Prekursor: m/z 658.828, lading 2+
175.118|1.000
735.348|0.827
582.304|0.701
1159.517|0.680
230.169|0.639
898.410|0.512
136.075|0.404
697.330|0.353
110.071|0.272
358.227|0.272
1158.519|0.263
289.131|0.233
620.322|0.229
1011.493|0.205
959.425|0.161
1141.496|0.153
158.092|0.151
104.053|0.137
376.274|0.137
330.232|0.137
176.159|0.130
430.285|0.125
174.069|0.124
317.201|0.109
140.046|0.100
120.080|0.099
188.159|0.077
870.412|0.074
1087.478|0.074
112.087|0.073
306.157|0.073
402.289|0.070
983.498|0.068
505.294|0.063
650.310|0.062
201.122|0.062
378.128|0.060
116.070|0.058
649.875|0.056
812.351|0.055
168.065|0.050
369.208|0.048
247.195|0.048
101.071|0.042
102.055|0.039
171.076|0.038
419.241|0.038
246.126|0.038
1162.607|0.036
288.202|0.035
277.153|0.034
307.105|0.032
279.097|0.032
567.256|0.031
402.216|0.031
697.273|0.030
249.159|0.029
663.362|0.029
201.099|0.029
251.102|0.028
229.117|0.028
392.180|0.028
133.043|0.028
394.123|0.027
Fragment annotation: {"y1": 175.12, "y2": 306.16, "y3": 419.24, "y4": 582.30, "y5": 697.33, "y6": 812.35, "y7": 959.43, "b1": 358.23, "b2": 505.29, "b3": 620.32, "b4": 735.35, "b5": 898.41, "b6": 1011.49, "y1-NH3": 158.09, "y2-NH3": 289.13, "y3-NH3": 402.22, "a1": 330.23, "a5": 870.41, "a6": 983.50, "parent-NH3²⁺": 650.31, "internal-YI-CO": 249.16, "internal-DY-CO": 251.10, "internal-YI": 277.15, "internal-DY": 279.10, "internal-FDD": 378.13, "internal-DYI": 392.18, "internal-DDY": 394.12, "immonium Q": 101.07, "immonium M": 104.05, "immonium R-NH3": 112.09, "immonium F": 120.08, "immonium Y": 136.08, "intact tag": 230.17}
Proposed sequence: [TMT6plex]-QFDDYIMR, very strong
PTMs: a TMT 6/10/11-plex tag on the N-terminus
Matched intensity: 69%
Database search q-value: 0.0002
Neutral mass: 1315.641 Da
Stretches of unproven order: none

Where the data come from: The material is from Nematostella vectensis. Sample details: material: decellularized mesoglea (extracellular matrix). Cleaved with trypsin. Note that the instrument was Q Exactive.